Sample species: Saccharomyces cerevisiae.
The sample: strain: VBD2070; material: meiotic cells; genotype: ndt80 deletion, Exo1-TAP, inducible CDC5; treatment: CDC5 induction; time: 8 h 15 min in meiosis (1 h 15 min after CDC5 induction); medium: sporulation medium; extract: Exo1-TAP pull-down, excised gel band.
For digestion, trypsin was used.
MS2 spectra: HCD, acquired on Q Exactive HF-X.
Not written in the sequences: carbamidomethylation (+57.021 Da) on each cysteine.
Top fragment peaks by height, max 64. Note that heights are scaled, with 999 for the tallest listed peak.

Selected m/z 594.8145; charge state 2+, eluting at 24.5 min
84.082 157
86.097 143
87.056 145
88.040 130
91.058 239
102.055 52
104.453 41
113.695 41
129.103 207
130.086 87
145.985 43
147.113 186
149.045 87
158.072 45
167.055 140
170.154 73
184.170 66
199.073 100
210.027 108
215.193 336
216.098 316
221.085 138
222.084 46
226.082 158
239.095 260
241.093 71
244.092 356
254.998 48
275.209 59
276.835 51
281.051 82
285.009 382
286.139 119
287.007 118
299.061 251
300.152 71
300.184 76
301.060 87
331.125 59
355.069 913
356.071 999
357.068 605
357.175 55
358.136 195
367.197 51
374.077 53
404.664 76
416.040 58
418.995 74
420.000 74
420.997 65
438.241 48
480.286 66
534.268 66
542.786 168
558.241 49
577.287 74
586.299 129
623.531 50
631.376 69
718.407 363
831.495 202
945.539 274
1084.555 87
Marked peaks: y_1+ (147.113), y_2+ (275.209), y_5+ (631.376), y_6+ (718.407), y_7+ (831.495), y_8+ (945.539), b_2+ (244.092), b_3+ (358.136), y_1-H2O+ (129.103), y_1-NH3+ (130.086), b_2-H2O+ (226.082), a_1+ (87.056), a_2+ (216.098), prec-NH3++ (586.299), int SNE (331.125), int ENL (357.175), imm(K-NH3) (84.082), imm(L/I) (86.097), imm(E) (102.055)
Candidate sequences:
1. NENLSNELKK, 0.99
Modifications: none; Monoisotopic mass: 1187.6146 Da; Bond coverage: 6 of 9; Protein match: Synaptonemal complex protein ZIP1 (ZIP1, P31111); Taxon: Saccharomyces cerevisiae; Stretches of unproven order: N1-E2, N6-L8